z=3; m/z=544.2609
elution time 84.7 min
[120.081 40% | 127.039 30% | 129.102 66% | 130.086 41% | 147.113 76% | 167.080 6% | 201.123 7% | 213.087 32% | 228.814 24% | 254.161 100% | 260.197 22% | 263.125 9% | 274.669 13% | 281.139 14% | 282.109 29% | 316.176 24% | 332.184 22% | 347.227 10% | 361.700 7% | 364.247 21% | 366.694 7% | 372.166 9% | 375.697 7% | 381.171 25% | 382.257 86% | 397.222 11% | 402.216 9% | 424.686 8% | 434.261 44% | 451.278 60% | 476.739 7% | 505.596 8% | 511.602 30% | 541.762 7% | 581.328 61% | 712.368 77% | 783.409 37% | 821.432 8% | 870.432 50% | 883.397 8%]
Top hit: RPKS[Phospho]PDSAMFSSLK, probability 0.99
Theoretical neutral mass: 1629.7586 Da; Error: +1.4 ppm; Intensity explained: 84%; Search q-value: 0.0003; Protein match: Tetratricopeptide repeat protein 7 N-terminal domain-containing protein (ttc-7, H2KYB6)
Matched peaks:
[120.081 40% imm(F) | 127.039 30% none | 129.102 66% y1-H2O | 130.086 41% y1-NH3 | 147.113 76% y1 | 167.080 6% none | 201.123 7% internal SL | 213.087 32% internal PD | 228.814 24% none | 254.161 100% b2 | 260.197 22% y2 | 263.125 9% none | 274.669 13% b5-H3PO4++ | 281.139 14% none | 282.109 29% none | 316.176 24% none | 332.184 22% b6-H3PO4++ | 347.227 10% y3 | 361.700 7% none | 364.247 21% b3-H2O | 366.694 7% none | 372.166 9% b6-H2O++ | 375.697 7% b7-H3PO4++ | 381.171 25% b6++ | 382.257 86% b3 | 397.222 11% none | 402.216 9% none | 424.686 8% b7++ | 434.261 44% y4 | 451.278 60% b4-H3PO4 | 476.739 7% b9-H3PO4++ | 505.596 8% none | 511.602 30% precursor-H3PO4+++ | 541.762 7% y10++ | 581.328 61% y5 | 712.368 77% y6 | 783.409 37% y7 | 821.432 8% b8-H3PO4 | 870.432 50% y8 | 883.397 8% none]

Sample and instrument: The sample analysed here came from Caenorhabditis elegans. Experimental condition: material: whole animals, neuronal proteins labelled by TurboID; genotype: pan-neuronal pkc-1(A160E) gain of function; pan-neuronal TurboID; time: young adult; extract: streptavidin-enriched proteins, phosphopeptides. The enzyme used for digestion was trypsin. Instrument: Q Exactive HF, HCD.